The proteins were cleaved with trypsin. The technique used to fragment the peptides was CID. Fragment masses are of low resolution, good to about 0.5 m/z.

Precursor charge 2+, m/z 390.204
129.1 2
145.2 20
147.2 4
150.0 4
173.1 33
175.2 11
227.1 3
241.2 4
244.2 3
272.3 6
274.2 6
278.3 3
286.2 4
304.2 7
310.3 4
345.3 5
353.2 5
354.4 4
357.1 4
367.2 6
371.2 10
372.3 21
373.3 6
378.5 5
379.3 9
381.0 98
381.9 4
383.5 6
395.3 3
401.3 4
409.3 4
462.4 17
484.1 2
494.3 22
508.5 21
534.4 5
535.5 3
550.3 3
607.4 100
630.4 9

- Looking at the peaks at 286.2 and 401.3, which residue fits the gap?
  Subtraction gives 115.1, which matches the residue mass of aspartate (D) (115.0).

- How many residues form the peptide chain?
  A total of 7 residues.

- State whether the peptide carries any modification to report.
  No modification to report.

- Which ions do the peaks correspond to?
    150.0 y1
  278.3 y2
  379.3 y3
  494.3 y4
  607.4 y5
  304.2 y5++
  173.1 b2
  286.2 b3
  401.3 b4
  630.4 b6
  145.2 a2
  381.0 precursor-H2O++

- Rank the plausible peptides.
  TAIDTKM (confidence 99%)

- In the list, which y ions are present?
  y1, y2, y3, y4 and y5.

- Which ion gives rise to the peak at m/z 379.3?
  m/z: 379.3 | Ion: y3 | Description: the last 3 residues (TKM), charge 1+

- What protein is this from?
  Amino acid transporter (A0A8W8MCM7), residues 562 to 568 (shared; other genes: 1).

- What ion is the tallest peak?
  m/z 607.4 is due to y5, that is, the last 5 residues (IDTKM), charge 1+.